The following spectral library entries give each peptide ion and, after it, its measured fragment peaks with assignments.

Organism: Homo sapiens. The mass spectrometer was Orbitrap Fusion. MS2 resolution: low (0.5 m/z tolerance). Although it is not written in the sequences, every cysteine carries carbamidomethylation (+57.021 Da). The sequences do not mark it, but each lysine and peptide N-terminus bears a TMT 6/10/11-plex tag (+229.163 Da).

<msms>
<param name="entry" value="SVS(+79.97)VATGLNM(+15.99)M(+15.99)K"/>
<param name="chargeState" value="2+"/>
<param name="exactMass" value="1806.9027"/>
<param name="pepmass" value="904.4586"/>
<masses>173.09 230.21 273.19 289.18 301.25 317.16 376.25 388.22 416.21 459.21 485.24 542.34 556.26 583.44 584.26 606.44 655.35 656.29 720.08 728.51 753.21 755.52 756.33 768.43 769.43 778.36 782.58 788.46 791.42 800.45 805.51 813.52 814.48 823.43 824.79 826.40 831.33 832.44 838.64 840.34 846.52 855.40 863.32 864.39 872.41 890.29 926.46 927.39 991.39 998.46 1062.43 1097.49 1126.43 1161.60 1166.46 1230.51 1248.48 1381.49 1424.77 1426.69 1427.77 1488.60 1490.62 1491.67</masses>
<heights>3.29 23.06 3.38 3.77 5.18 11.74 8.89 6.09 6.70 5.12 14.26 3.09 5.95 2.63 11.36 3.35 2.73 5.15 4.08 2.78 3.11 3.10 5.67 3.23 3.92 5.96 6.41 3.73 100.00 22.57 3.64 3.50 8.79 94.78 2.93 4.79 3.69 20.94 3.71 8.56 7.91 43.70 5.23 7.18 14.66 2.79 3.43 3.53 3.68 6.41 6.89 3.31 3.17 3.77 3.75 4.71 2.59 4.29 5.25 2.76 6.16 4.66 2.96 6.41</heights>
<annotation>"" "" "" "a1+" "" "b1+" "y1+" "a2+" "b2+" "" "b3-H3PO4+" "" "" "" "b4-H3PO4+" "" "b5-H3PO4+" "" "" "" "b5+" "" "b6-H3PO4+" "" "" "" "" "" "" "" "" "b7-H3PO4+" "" "" "" "a6+" "" "" "" "" "" "parent-H3PO4++" "" "" "" "" "b8-H3PO4+" "" "" "" "" "" "y8+" "" "" "" "" "" "" "" "" "" "" "y11+"</annotation>
</msms>
Conf.: confident, 99%

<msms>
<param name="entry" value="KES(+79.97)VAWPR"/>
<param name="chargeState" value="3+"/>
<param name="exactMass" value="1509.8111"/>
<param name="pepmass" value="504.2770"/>
<masses>175.11 230.29 255.13 272.05 280.17 294.15 313.21 318.14 344.63 350.01 358.62 376.27 381.16 384.00 385.21 390.23 393.19 397.65 400.50 411.24 428.33 433.30 440.11 442.61 447.34 450.82 455.31 456.22 458.03 464.01 465.72 476.50 477.71 478.43 482.25 486.27 487.21 490.39 492.14 493.07 495.36 498.20 499.20 527.29 529.13 549.29 555.24 557.19 557.85 571.31 580.31 590.37 606.18 619.63 620.39 628.07 629.13 629.86 632.33 638.20 697.29 698.33 737.20 794.49</masses>
<heights>5.47 10.22 12.38 12.24 13.43 12.11 6.09 7.63 21.92 5.40 33.54 30.30 6.20 5.98 7.07 5.12 29.49 7.56 6.01 12.94 7.00 9.01 7.84 33.28 14.48 31.30 35.03 9.35 18.15 15.91 19.21 8.31 100.00 9.56 11.90 70.17 77.54 6.77 7.00 9.54 45.34 50.05 5.91 10.31 11.40 12.12 6.63 27.05 7.54 46.92 9.39 8.33 13.39 7.90 32.84 89.99 50.15 29.79 5.61 5.44 10.64 6.44 5.54 8.29</heights>
<annotation>"y1+" "" "y2-NH3+" "y2+" "" "b1++" "" "" "" "" "b2++" "" "" "" "" "" "b3-H3PO4++" "" "" "" "" "" "" "b3++ or b4-H3PO4++" "" "" "" "" "y3+" "" "" "" "" "b5-H3PO4++" "" "" "" "" "" "" "" "parent-H2O+++" "" "b5++" "y4+" "" "" "" "" "b6-H3PO4++" "" "" "" "" "b6++" "" "" "" "" "" "y6-H3PO4+" "" "" ""</annotation>
</msms>
Conf.: confident, 98%